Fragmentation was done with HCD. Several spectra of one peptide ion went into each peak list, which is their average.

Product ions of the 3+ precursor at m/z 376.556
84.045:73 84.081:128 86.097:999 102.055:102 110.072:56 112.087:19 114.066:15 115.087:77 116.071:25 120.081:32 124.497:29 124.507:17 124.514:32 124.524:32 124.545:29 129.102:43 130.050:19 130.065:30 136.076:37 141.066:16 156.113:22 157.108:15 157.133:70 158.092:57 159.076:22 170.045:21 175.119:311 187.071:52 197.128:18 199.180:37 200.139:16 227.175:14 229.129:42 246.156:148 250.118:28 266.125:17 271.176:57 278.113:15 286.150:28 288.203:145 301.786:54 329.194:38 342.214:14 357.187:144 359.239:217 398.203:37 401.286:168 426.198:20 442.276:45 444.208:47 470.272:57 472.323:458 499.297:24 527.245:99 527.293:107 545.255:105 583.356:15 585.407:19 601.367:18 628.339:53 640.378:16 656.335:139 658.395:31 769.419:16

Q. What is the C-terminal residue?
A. Arginine, symbol R.

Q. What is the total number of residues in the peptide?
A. The peptide is 10 residues long.

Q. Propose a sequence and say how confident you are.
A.
* REALGELLAR (high)

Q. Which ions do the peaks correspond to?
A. 86.10 imm. L/I | 472.32 y4+ | 175.12 y1+ | 359.24 y3+ | 246.16 y2+ | 357.19 b3+ | 656.34 b6+ | 527.29 b5+ | 102.06 imm. E | 84.05 imm. E-H2O | 158.09 y1-NH3+ | 470.27 b4+ | 628.34 a6+ | 187.07 int GE | 442.28 a4+ | 229.13 y2-NH3+ | 329.19 a3+ | 199.18 int LL-CO | 286.15 b2+ | 499.30 a5+ | 159.08 int GE-CO | 112.09 imm. R-NH3 | 601.37 y5+ | 640.38 y6-H2O+ | 769.42 b7+ | 583.36 y5-H2O+ | 157.11 y1-H2O+ | 342.21 y3-NH3+ | 227.18 int LL

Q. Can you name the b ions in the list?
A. b2, b3, b4, b5, b6 and b7.

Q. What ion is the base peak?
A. It is imm. L/I at m/z 86.097: the immonium ion of leucine or isoleucine.

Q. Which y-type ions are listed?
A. y1, y2, y3, y4 and y5.

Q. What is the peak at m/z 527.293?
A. m/z 527.293 is due to b5+, that is, the first 5 residues (REALG), charge 1+.